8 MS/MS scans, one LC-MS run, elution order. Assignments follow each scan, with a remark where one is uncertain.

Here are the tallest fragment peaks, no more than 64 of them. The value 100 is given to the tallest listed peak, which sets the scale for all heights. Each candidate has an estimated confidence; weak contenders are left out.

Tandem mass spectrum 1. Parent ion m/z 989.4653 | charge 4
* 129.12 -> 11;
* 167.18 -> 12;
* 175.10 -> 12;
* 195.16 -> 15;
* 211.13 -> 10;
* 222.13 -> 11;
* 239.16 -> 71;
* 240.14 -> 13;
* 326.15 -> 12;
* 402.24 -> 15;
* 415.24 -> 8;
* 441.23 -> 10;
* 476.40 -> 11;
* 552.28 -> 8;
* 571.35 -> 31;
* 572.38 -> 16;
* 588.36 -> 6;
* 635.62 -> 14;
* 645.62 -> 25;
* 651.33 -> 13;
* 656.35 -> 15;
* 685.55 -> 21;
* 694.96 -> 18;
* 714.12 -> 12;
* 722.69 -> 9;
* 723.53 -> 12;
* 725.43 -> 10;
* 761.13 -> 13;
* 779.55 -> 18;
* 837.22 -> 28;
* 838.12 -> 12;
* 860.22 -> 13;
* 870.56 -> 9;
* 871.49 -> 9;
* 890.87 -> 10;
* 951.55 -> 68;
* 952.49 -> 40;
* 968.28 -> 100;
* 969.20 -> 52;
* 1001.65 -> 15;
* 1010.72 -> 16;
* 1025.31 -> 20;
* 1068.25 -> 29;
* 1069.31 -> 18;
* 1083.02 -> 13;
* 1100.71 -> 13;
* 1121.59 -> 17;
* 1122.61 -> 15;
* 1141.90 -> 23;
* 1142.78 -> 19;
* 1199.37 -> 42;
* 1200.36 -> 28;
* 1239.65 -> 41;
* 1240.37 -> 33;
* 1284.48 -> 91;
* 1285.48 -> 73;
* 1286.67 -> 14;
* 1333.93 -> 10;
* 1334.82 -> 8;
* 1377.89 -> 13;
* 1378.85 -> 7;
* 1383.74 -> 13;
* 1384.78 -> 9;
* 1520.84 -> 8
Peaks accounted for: nothing assigned
Call: no confident match

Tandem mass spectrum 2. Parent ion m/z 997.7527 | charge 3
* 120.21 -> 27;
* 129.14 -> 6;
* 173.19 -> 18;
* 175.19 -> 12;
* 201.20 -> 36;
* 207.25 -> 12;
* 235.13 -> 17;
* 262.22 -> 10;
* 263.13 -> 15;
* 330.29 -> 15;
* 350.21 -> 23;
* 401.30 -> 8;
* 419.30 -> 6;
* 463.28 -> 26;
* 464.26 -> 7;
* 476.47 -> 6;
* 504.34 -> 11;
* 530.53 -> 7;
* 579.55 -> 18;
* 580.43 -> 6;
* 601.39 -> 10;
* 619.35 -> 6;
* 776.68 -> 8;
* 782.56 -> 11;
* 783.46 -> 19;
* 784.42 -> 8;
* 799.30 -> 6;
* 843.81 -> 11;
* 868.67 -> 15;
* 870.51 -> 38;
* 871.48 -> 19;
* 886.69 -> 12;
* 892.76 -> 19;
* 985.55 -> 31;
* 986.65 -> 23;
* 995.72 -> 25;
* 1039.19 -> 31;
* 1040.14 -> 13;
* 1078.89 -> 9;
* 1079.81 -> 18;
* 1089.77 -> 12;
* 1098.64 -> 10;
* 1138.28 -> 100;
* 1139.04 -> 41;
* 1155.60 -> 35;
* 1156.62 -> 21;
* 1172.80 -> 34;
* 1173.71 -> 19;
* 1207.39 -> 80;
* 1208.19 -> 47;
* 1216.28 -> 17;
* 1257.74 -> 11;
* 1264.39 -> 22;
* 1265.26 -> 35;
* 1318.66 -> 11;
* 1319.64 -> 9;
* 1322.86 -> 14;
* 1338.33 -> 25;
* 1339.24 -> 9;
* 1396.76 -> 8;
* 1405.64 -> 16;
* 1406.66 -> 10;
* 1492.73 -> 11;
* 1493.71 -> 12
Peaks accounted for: 175.19: y1, 262.22: y2, 476.47: y4, 783.46: y7, 870.51: y8, 985.55: y9, 1098.64: y10, 1155.60: y11, 1318.66: y12, 1405.64: y13, 1492.73: y14, 601.39: y17+++, 995.72: y19++, 1039.19: y20++, 1089.77: y21++, 1138.28: y22++, 1265.26: y24++, 1322.86: y25++, 201.20: b2, 463.28: b4, 1207.39: b23++, 1172.80: y23-H3PO4++, 1216.28: y24-H3PO4++, 330.29: b3-H2O, 619.35: b6-H3PO4, 173.19: a2, 843.81: y16++ or y24+++, 120.21: imm F, 464.26: b4 iso1, 784.42: y7 iso1, 871.48: y8 iso1, 986.65: y9 iso1, 1156.62: y11 iso1, 1319.64: y12 iso1, 1406.66: y13 iso1, 1493.71: y14 iso1
Call: LSFDSS[+79.9663]PTSSTDGHSSYGLDSGFCTISR
ID confidence: 70%
Alternative assignments: LSFDS[+79.9663]SPTSSTDGHSSYGLDSGFCTISR [5%]; anything else [25%]
Positional isomers that this scan does not fully resolve.

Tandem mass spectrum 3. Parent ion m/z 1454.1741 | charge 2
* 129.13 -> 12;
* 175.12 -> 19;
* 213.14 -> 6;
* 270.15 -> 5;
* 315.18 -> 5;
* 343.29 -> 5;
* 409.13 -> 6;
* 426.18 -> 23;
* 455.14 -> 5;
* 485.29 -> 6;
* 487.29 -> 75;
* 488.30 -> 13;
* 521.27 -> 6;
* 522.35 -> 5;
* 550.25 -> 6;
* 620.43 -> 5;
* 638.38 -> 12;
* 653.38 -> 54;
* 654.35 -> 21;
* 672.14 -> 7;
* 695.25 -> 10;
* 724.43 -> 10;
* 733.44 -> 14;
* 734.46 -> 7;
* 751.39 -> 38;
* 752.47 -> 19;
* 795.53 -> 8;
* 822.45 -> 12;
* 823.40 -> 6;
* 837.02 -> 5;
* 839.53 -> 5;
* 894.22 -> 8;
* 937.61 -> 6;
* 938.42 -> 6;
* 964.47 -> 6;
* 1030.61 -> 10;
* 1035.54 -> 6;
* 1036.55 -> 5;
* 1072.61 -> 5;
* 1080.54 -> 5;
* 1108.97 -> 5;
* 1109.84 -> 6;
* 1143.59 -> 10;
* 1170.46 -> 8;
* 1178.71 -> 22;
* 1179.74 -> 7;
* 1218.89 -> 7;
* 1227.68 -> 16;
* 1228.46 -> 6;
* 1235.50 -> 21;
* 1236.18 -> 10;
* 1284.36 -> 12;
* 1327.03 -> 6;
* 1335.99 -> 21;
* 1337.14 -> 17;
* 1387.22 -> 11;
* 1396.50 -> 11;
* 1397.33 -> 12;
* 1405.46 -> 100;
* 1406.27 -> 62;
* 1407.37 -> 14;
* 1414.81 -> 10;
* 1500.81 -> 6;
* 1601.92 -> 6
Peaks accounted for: 175.12: y1, 487.29: y5, 654.35: y6, 751.39: y7, 822.45: y8, 964.47: y10, 1035.54: y11, 1030.61: y20++, 1227.68: y24++, 1284.36: y25++, 129.13: b2, 638.38: b7, 1072.61: b11, 1143.59: b12, 1500.81: b15, 315.18: y3-H2O, 653.38: y7-H3PO4, 724.43: y8-H3PO4, 795.53: y9-H3PO4, 937.61: y11-H3PO4, 1178.71: y24-H3PO4++, 1235.50: y25-H3PO4++, 620.43: b7-H2O, 733.44: b8-H2O, 426.18: a5, 1601.92: a16, 1405.46: parent-H3PO4++, 488.30: y5 iso1, 734.46: b8-H2O iso1, 752.47: y7 iso1, 823.40: y8 iso1
Call: AGPDLPSLPSHALEDEGWAAAAPS[Phospho]PGSAR
ID confidence: 90%
Formula: C123H188N35O45P
Protein's organism: Homo sapiens

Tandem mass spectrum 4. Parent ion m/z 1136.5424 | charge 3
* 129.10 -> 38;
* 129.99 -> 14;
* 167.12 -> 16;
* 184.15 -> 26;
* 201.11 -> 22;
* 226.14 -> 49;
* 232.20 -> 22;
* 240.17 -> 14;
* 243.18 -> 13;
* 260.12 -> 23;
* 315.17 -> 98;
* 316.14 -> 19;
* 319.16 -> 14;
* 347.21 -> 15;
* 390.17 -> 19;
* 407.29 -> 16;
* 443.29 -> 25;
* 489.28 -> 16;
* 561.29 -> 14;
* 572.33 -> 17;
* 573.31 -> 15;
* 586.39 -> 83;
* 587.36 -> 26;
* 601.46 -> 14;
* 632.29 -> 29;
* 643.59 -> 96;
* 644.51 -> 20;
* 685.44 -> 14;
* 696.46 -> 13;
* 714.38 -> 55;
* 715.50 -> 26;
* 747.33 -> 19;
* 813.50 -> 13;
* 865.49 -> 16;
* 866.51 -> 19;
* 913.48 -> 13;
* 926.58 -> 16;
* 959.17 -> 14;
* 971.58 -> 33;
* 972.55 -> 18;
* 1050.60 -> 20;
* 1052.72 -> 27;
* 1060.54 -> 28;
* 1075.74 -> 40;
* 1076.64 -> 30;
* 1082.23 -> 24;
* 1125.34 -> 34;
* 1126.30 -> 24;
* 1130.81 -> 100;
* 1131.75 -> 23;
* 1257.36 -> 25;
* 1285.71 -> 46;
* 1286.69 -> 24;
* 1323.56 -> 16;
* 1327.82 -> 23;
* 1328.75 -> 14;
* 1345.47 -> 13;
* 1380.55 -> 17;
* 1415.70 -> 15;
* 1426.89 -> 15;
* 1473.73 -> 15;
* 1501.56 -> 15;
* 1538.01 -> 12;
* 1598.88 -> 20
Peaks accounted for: 315.17: y3, 443.29: y4, 572.33: y5, 685.44: y6, 913.48: y8, 1060.54: y9, 1285.71: y11, 643.59: y11++, 1075.74: y18++, 260.12: b2, 407.29: b3, 201.11: y2-NH3, 390.17: b3-NH3, 561.29: b5-NH3, 632.29: b6-NH3, 747.33: b7-NH3, 1473.73: b25-H2O++, 1286.69: y11 iso1
Call: QMFGNADMNTFPTFKFEDPKFEVIEKPQA via the M+1 peak
ID confidence: 75%
Alternative assignments: QMFGNADMN[Deamidated]TFPTFKFEDPKFEVIEKPQA [10%]; anything else [15%]
A deamidated peptide is hard to tell from a heavier isotope of the unmodified one.
Protein's organism: Homo sapiens

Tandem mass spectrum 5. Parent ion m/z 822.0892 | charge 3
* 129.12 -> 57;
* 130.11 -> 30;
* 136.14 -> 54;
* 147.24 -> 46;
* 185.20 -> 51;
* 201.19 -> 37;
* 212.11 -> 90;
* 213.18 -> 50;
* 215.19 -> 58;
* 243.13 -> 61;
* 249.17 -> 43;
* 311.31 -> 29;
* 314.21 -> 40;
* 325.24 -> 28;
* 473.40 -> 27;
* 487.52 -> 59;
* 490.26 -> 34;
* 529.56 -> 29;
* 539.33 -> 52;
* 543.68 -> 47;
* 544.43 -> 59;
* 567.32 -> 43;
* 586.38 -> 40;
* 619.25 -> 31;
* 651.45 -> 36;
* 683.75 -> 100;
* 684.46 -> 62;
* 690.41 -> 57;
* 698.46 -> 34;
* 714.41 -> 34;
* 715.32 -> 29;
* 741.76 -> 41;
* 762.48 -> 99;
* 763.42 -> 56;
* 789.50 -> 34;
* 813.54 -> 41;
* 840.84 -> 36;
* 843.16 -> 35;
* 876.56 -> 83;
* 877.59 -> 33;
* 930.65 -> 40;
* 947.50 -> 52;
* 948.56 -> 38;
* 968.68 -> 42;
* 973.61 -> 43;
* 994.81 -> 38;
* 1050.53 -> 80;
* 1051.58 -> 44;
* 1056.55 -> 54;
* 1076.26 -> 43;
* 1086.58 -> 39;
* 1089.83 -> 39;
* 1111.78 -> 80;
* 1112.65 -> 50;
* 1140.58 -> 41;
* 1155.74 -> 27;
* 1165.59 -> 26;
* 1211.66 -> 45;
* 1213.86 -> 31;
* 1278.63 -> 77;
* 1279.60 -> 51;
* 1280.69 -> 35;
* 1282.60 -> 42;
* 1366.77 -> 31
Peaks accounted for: 147.24: y1, 490.26: y4, 619.25: y5, 690.41: y6, 789.50: y7, 876.56: y8, 947.50: y9, 1050.53: y10, 1278.63: y12, 762.48: b7, 973.61: b9, 487.52: b9++, 1086.58: b10, 129.12: y1-H2O, 473.40: y4-NH3, 185.20: a2, 763.42: b7 iso1, 877.59: y8 iso1, 948.56: y9 iso1, 1051.58: y10 iso1, 1279.60: y12 iso1
Call: IVNGHLQPNLVDLCASVAELDDK via the M+1 peak
ID confidence: 85%
Alternative assignments: anything else [15%]
Protein's organism: Homo sapiens

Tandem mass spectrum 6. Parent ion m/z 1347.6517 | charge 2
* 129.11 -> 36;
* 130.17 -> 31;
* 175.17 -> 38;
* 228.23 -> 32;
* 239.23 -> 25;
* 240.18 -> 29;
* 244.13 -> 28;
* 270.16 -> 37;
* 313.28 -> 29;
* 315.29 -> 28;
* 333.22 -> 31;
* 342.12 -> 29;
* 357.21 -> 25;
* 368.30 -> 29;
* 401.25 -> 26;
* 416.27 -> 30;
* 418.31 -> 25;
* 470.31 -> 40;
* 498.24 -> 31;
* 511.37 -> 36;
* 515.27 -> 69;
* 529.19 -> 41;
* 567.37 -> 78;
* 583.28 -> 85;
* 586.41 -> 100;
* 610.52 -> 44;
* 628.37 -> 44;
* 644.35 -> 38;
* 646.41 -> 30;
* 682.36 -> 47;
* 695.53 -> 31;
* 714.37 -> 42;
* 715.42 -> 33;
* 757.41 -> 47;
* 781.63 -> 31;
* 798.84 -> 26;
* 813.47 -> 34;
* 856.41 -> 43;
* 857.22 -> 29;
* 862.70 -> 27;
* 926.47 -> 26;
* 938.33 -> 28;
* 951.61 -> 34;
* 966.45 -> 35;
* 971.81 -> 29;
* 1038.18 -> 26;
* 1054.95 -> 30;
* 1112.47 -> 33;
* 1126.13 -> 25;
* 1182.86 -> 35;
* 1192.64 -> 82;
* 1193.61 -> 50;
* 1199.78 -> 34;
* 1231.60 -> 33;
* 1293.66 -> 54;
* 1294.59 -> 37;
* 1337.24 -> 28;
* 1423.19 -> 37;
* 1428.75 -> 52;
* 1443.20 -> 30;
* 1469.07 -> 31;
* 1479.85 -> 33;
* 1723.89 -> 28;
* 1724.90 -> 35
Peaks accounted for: 333.22: y3, 583.28: y5, 682.36: y6, 966.45: y9, 1192.64: y11, 1293.66: y12, 1479.85: y14, 1723.89: y16, 862.70: y16++, 401.25: b4, 529.19: b5, 628.37: b6, 757.41: b7, 856.41: b8, 129.11: y1-H2O, 315.29: y3-H2O, 511.37: b5-H2O, 857.22: b8 iso1, 1193.61: y11 iso1, 1294.59: y12 iso1, 1724.90: y16 iso1
Call: IDATQVEVNPFGETPEGQVVCFDAK via the M+1 peak
ID confidence: 85%
Alternative assignments: IDATQVEVN[+0.9840]PFGETPEGQVVCFDAK [5%]
A deamidated peptide is hard to tell from a heavier isotope of the unmodified one.
Protein's organism: Homo sapiens

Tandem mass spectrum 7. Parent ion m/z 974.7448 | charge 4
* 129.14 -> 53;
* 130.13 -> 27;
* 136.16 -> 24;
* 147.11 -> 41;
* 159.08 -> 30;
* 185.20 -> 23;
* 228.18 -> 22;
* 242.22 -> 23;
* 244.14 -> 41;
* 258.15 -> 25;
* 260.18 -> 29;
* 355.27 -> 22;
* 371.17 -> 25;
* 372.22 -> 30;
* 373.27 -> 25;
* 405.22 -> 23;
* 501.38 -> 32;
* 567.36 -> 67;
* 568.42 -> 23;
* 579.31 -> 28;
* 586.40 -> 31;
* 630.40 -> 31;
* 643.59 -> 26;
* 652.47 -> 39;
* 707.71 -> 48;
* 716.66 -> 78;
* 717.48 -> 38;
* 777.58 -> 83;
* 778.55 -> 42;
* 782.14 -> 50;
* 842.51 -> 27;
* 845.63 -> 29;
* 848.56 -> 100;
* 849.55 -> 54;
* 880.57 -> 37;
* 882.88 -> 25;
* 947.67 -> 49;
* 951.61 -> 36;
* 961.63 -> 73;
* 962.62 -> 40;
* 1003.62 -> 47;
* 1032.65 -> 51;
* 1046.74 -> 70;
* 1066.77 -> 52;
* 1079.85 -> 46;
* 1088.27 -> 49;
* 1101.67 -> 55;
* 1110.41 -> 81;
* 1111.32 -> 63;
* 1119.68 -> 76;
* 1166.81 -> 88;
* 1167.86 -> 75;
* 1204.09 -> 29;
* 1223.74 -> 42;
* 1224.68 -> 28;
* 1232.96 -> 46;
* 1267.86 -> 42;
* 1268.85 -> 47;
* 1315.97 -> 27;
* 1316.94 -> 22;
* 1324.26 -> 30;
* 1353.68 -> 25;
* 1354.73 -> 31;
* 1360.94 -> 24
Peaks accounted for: 147.11: y1, 260.18: y2, 501.38: y4, 630.40: y5, 777.58: y6, 848.56: y7, 961.63: y8, 1032.65: y9, 1119.68: y10, 1110.41: y19++, 1166.81: y20++, 228.18: b2, 652.47: b11++, 716.66: b12++, 782.14: b13++, 1088.27: b18++, 1267.86: b21++, 845.63: b21+++, 1324.26: b22++, 129.14: y1-H2O, 242.22: y2-H2O, 355.27: y3-H2O, 842.51: b7-H2O, 136.16: imm Y, 778.55: y6 iso1, 849.55: y7 iso1, 962.62: y8 iso1
Call: QVAHFYNSIDQQMIQSQRPMMLQSALAFEQIIK via the M+2 peak
ID confidence: 90%
Formula: C172H273N47O50S3
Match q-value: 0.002
Protein's organism: Homo sapiens

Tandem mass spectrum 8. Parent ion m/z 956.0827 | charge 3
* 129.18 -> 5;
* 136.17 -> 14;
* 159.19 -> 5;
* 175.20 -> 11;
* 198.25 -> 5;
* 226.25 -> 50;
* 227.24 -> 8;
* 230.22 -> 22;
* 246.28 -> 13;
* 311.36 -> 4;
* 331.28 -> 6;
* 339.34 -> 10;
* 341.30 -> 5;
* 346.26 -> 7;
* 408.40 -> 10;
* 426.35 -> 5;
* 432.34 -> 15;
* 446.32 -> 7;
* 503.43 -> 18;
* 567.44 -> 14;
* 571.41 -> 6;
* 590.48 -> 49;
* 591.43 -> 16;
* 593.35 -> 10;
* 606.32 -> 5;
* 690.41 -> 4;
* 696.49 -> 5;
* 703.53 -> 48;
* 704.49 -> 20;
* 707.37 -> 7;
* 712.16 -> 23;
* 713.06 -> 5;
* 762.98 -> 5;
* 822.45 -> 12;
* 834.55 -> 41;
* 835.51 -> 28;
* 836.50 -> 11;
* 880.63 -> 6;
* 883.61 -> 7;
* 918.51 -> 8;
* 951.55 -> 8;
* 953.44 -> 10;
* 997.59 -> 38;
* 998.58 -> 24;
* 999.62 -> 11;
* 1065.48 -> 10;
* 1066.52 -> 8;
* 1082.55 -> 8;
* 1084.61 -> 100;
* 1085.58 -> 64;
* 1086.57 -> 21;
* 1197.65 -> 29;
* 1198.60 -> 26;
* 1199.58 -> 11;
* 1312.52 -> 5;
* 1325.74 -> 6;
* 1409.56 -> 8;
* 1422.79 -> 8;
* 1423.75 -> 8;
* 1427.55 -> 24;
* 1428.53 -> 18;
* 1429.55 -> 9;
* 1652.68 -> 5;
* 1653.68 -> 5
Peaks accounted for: 175.20: y1, 246.28: y2, 432.34: y3, 503.43: y4, 590.48: y5, 703.53: y6, 834.55: y7, 997.59: y8, 1084.61: y9, 1197.65: y10, 1325.74: y11, 1422.79: y12, 712.16: y12++, 230.22: b2, 331.28: b3, 446.32: b4, 593.35: b5, 707.37: b6, 822.45: b7, 690.41: b6-NH3, 951.55: b8-H2O, 136.17: imm Y, 159.19: imm W, 591.43: y5 iso1, 704.49: y6 iso1, 835.51: y7 iso1, 998.58: y8 iso1, 1085.58: y9 iso1, 1198.60: y10 iso1, 1423.75: y12 iso1
Call: TQTDFNDM[Oxidation]EDDDPQISYMISAWAR via the M+1 peak
ID confidence: 90%
Formula: C121H177N31O46S2
Protein's organism: Homo sapiens

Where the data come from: Sample origin: Homo sapiens. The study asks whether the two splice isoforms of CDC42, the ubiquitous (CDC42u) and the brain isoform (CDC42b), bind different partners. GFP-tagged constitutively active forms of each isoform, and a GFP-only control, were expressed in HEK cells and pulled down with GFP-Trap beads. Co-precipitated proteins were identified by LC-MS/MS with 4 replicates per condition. The sample: strain: HEK; material: cell lysate; extract: GFP-Trap immunoprecipitation, on-bead trypsin/LysC digest; time: 2 days after transfection. Protease: trypsin. The mass spectrometer used was Orbitrap Fusion, with HCD as the fragmentation method. Fragment m/z values are accurate only to about 0.5.